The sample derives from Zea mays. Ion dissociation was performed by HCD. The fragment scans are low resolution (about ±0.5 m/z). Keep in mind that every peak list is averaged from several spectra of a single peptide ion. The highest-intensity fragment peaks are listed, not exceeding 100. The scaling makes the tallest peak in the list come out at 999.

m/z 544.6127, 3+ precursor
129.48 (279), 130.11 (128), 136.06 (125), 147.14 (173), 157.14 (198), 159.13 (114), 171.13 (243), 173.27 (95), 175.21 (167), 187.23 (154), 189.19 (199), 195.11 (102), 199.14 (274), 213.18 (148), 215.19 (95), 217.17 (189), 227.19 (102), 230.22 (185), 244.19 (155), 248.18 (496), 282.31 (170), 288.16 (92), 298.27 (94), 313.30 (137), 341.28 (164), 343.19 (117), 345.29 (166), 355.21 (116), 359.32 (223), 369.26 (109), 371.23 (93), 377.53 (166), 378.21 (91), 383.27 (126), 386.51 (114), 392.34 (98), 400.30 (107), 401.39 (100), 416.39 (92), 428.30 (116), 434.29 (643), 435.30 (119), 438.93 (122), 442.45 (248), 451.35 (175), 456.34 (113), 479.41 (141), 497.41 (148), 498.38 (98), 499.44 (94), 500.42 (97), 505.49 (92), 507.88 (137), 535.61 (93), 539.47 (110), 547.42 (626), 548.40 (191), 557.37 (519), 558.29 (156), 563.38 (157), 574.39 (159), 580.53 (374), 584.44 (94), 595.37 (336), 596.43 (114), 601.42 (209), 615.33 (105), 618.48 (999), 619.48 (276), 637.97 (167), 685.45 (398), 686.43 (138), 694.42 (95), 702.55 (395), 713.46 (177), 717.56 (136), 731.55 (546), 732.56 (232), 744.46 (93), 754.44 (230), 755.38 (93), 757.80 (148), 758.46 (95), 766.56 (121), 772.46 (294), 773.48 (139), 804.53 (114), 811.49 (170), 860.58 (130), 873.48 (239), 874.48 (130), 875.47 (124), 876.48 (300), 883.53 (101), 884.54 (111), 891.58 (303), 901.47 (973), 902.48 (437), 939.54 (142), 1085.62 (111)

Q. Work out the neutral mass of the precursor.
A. By the relation M = (m/z − 1.00728) × 3, M is 1630.816 Da.

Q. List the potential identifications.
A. TSRPDQSEIALGETK
P(correct): 0.99

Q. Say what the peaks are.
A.
147.14  y(1)+
248.18  y(2)+
434.29  y(4)+
547.42  y(5)+
618.48  y(6)+
731.55  y(7)+
860.58  y(8)+
189.19  b(2)+
345.29  b(3)+
173.27  b(3)++
557.37  b(5)+
685.45  b(6)+
772.46  b(7)+
901.47  b(8)+
451.35  b(8)++
507.88  b(9)++
1085.62  b(10)+
230.22  y(2)-H2O+
359.32  y(3)-H2O+
601.42  y(6)-NH3+
171.13  b(2)-H2O+
883.53  b(8)-H2O+
442.45  b(8)-H2O++ or b(4)+
435.30  y(4)+ iso1
548.40  y(5)+ iso1
558.29  b(5)+ iso1
619.48  y(6)+ iso1
686.43  b(6)+ iso1
732.56  y(7)+ iso1
773.48  b(7)+ iso1
902.48  b(8)+ iso1

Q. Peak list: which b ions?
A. b2, b3, b5, b6, b7, b8, b9 and b10.

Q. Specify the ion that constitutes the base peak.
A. Peak m/z 618.48 -> y(6)+: the last 6 residues (ALGETK), charge 1+.

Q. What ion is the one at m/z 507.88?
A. The m/z 507.88 peak is b(9)++, meaning the first 9 residues (TSRPDQSEI), charge 2+.

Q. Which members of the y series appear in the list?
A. y1, y2, y4, y5, y6, y7 and y8.